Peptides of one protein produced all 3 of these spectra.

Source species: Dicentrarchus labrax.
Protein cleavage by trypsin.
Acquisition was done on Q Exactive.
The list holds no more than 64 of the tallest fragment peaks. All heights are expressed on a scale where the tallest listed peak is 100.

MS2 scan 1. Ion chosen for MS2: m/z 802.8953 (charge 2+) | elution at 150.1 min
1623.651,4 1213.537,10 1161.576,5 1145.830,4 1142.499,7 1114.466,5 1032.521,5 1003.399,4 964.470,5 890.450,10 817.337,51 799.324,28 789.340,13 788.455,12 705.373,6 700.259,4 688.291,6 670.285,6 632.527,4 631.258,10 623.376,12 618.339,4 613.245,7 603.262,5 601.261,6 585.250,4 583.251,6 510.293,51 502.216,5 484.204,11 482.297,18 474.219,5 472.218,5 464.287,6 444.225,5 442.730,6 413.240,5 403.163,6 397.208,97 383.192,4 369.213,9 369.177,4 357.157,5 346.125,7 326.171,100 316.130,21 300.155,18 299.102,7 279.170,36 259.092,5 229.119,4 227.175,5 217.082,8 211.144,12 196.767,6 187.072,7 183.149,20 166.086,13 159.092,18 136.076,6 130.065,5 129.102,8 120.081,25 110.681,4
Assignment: WESEEGVPIDAIIF
How sure: 0.99
Lower-ranked matches: n/a
Assigned peaks:
1623.651,4 [unknown] 1213.537,10 [b11] 1161.576,5 [unknown] 1145.830,4 [unknown] 1142.499,7 [b10] 1114.466,5 [unknown] 1032.521,5 [unknown] 1003.399,4 [unknown] 964.470,5 [unknown] 890.450,10 [unknown] 817.337,51 [b7] 799.324,28 [b7-H2O] 789.340,13 [a7] 788.455,12 [y7] 705.373,6 [unknown] 700.259,4 [b6-H2O] 688.291,6 [unknown] 670.285,6 [unknown] 632.527,4 [unknown] 631.258,10 [unknown] 623.376,12 [PIDAII internal] 618.339,4 [unknown] 613.245,7 [unknown] 603.262,5 [unknown] 601.261,6 [unknown] 585.250,4 [unknown] 583.251,6 [unknown] 510.293,51 [PIDAI internal] 502.216,5 [unknown] 484.204,11 [unknown] 482.297,18 [unknown] 474.219,5 [unknown] 472.218,5 [unknown] 464.287,6 [unknown] 444.225,5 [unknown] 442.730,6 [unknown] 413.240,5 [IDAI internal] 403.163,6 [b3] 397.208,97 [PIDA internal] 383.192,4 [EGVP internal] 369.213,9 [unknown] 369.177,4 [unknown] 357.157,5 [unknown] 346.125,7 [ESE internal] 326.171,100 [PID internal] 316.130,21 [b2] 300.155,18 [IDA internal] 299.102,7 [unknown] 279.170,36 [y2] 259.092,5 [unknown] 229.119,4 [unknown] 227.175,5 [unknown] 217.082,8 [unknown] 211.144,12 [unknown] 196.767,6 [unknown] 187.072,7 [unknown] 183.149,20 [unknown] 166.086,13 [y1] 159.092,18 [Imm-W] 136.076,6 [unknown] 130.065,5 [unknown] 129.102,8 [unknown] 120.081,25 [Imm-F] 110.681,4 [unknown]

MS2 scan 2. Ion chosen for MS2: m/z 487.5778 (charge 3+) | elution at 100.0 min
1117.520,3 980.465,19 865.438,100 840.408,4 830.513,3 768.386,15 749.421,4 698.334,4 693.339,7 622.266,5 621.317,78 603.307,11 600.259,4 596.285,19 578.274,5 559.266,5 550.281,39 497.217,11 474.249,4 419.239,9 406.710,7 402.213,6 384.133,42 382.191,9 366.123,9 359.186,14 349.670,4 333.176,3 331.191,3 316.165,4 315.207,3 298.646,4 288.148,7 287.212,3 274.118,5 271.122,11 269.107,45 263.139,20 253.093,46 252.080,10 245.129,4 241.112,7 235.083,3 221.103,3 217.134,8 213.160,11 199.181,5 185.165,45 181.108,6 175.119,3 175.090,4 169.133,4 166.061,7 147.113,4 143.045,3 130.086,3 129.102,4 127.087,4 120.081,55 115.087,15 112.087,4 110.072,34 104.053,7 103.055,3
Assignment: VIMHDPFAMRPF
How sure: 0.99
Lower-ranked matches: n/a
Assigned peaks:
1117.520,3 [y9] 980.465,19 [y8] 865.438,100 [y7] 840.408,4 [b7] 830.513,3 [unknown] 768.386,15 [y6] 749.421,4 [unknown] 698.334,4 [unknown] 693.339,7 [b6] 622.266,5 [unknown] 621.317,78 [y5] 603.307,11 [PFAMR internal] 600.259,4 [unknown] 596.285,19 [b5] 578.274,5 [b5-H2O] 559.266,5 [y9 2+] 550.281,39 [y4] 497.217,11 [IMHD internal] 474.249,4 [unknown] 419.239,9 [y3] 406.710,7 [unknown] 402.213,6 [y3-NH3] 384.133,42 [MHD internal] 382.191,9 [IMH internal] 366.123,9 [unknown] 359.186,14 [AMR internal] 349.670,4 [unknown] 333.176,3 [unknown] 331.191,3 [unknown] 316.165,4 [PFA internal] 315.207,3 [unknown] 298.646,4 [b5 2+] 288.148,7 [MR internal] 287.212,3 [unknown] 274.118,5 [unknown] 271.122,11 [unknown] 269.107,45 [MH internal] 263.139,20 [y2] 253.093,46 [HD internal] 252.080,10 [unknown] 245.129,4 [y2-H2O] 241.112,7 [MH-CO internal] 235.083,3 [unknown] 221.103,3 [unknown] 217.134,8 [unknown] 213.160,11 [b2] 199.181,5 [unknown] 185.165,45 [a2] 181.108,6 [unknown] 175.119,3 [unknown] 175.090,4 [unknown] 169.133,4 [unknown] 166.061,7 [unknown] 147.113,4 [unknown] 143.045,3 [unknown] 130.086,3 [unknown] 129.102,4 [unknown] 127.087,4 [unknown] 120.081,55 [Imm-F] 115.087,15 [unknown] 112.087,4 [Imm-R-NH3] 110.072,34 [Imm-H] 104.053,7 [Imm-M] 103.055,3 [unknown]

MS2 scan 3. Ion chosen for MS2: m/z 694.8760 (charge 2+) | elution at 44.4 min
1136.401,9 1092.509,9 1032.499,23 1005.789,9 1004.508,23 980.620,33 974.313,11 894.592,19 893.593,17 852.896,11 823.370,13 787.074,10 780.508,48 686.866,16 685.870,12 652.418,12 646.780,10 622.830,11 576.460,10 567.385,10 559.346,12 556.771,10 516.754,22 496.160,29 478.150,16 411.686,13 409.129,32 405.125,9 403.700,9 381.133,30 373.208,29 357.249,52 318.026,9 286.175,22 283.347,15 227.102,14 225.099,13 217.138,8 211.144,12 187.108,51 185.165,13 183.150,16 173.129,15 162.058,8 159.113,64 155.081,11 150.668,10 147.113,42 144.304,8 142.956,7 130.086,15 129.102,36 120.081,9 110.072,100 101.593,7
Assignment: C(+57.02)Q(-17.03)HSLGRPLPLK
How sure: 0.90
Lower-ranked matches: n/a
Assigned peaks:
1136.401,9 [unknown] 1092.509,9 [unknown] 1032.499,23 [b9] 1005.789,9 [unknown] 1004.508,23 [a9] 980.620,33 [y9] 974.313,11 [unknown] 894.592,19 [y8 M+1] 893.593,17 [y8] 852.896,11 [unknown] 823.370,13 [unknown] 787.074,10 [unknown] 780.508,48 [y7] 686.866,16 [unknown] 685.870,12 [prec-H2O 2+] 652.418,12 [unknown] 646.780,10 [unknown] 622.830,11 [unknown] 576.460,10 [unknown] 567.385,10 [y5] 559.346,12 [y10 2+] 556.771,10 [b10-NH3 2+] 516.754,22 [b9 2+] 496.160,29 [b4] 478.150,16 [b4-H2O] 411.686,13 [b7 2+] 409.129,32 [b3] 405.125,9 [unknown] 403.700,9 [unknown] 381.133,30 [a3] 373.208,29 [unknown] 357.249,52 [y3] 318.026,9 [unknown] 286.175,22 [unknown] 283.347,15 [unknown] 227.102,14 [unknown] 225.099,13 [HS internal] 217.138,8 [unknown] 211.144,12 [PL internal] 187.108,51 [unknown] 185.165,13 [unknown] 183.150,16 [PL-CO internal] 173.129,15 [unknown] 162.058,8 [unknown] 159.113,64 [unknown] 155.081,11 [unknown] 150.668,10 [unknown] 147.113,42 [y1] 144.304,8 [unknown] 142.956,7 [unknown] 130.086,15 [y1-NH3] 129.102,36 [y1-H2O] 120.081,9 [unknown] 110.072,100 [Imm-H] 101.593,7 [unknown]

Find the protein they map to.
phosphoenolpyruvate carboxykinase (GTP) (pck2, A0A8C4DW15).

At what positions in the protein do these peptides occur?
CQHSLGRPLPLK (222-233), WESEEGVPIDAIIF (449-462), VIMHDPFAMRPF (503-514).

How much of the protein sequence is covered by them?
The coverage comes to 38 of 655 residues, or 6%.